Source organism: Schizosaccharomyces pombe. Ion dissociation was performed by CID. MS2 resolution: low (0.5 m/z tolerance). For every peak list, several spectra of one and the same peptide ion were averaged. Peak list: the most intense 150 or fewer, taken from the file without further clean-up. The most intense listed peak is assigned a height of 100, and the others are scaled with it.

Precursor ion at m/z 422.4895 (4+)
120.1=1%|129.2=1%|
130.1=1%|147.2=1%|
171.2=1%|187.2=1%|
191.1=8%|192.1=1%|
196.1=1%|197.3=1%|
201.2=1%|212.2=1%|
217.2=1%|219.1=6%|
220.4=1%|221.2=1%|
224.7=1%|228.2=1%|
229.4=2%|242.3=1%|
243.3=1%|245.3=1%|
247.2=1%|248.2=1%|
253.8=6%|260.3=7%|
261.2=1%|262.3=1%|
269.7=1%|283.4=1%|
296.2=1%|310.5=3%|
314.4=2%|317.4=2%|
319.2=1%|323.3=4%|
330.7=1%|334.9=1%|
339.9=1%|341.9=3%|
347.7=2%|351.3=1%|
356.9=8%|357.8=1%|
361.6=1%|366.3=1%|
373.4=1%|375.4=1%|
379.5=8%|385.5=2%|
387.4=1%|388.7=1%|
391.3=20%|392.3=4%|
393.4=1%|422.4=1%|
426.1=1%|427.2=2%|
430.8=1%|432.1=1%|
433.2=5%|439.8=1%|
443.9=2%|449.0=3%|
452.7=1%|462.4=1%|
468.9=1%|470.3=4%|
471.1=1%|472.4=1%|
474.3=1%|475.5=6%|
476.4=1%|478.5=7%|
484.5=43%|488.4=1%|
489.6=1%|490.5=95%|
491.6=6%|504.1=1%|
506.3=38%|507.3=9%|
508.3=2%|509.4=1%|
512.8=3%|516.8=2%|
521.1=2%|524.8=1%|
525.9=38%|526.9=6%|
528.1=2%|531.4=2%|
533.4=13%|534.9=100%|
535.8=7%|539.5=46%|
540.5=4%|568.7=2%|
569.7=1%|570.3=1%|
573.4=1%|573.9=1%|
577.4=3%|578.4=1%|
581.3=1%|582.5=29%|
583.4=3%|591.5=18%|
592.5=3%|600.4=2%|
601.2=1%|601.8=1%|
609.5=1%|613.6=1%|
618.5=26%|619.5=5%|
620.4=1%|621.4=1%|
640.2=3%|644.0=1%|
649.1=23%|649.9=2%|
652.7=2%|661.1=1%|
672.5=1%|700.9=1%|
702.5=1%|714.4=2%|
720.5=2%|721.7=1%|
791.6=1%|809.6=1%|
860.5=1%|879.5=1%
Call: AFLRAIHSATLDMLK [0.99]
Modifications: none | Calculated monoisotopic mass: 1685.9287 Da | Bonds covered: 8 of 14 | Protein match: 4-amino-5-hydroxymethyl-2-methylpyrimidine phosphate synthase (nmt1, P36597) | Protein positions: 218-232
Ions assigned: y2+ 260.3 | y3+ 391.3 | y4+ 506.3 | y4++ 253.8 | y6+ 720.5 | y13+++ 490.5 | y14+++ 539.5 | b2+ 219.1 | b8++ 449.0 | b9++ 484.5 | b10++ 534.9 | b12++ 649.1 | b13++ 714.4 | y14-H2O+++ 533.4 | b4-H2O+ 470.3 | b10-H2O++ 525.9 | b11-H2O++ 582.5 | a2+ 191.1 | b11++ or y11-H2O++ 591.5 | y3+ 13C 392.3 | b4-H2O+ 13C 471.1 | y4+ 13C 507.3